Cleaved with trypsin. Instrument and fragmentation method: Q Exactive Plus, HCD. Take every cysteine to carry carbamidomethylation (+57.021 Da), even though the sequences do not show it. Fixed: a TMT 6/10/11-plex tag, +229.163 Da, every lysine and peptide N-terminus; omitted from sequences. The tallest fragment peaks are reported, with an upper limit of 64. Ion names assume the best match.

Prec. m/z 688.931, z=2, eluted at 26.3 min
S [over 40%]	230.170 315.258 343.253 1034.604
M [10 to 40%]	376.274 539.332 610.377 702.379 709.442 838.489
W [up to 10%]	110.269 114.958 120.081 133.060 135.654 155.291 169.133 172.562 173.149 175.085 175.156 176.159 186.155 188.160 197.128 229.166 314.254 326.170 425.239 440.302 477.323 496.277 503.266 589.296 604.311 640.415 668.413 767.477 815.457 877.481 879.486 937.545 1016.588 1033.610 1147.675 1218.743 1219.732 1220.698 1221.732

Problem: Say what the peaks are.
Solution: 169.133 = internal PV-28, 197.128 = internal PV, 230.170 = cleaved tag, 315.258 = a1, 326.170 = internal PVE, 343.253 = b1, 376.274 = y1, 425.239 = internal PVEV, 440.302 = b2, 496.277 = internal PVEVA, 539.332 = y2, 610.377 = y3, 640.415 = a4, 668.413 = b4, 709.442 = y4, 767.477 = b5, 838.489 = y5, 937.545 = y6, 1016.588 = y7-18, 1034.604 = y7

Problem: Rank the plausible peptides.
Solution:
1. IPVEVAYK (confidence 99%)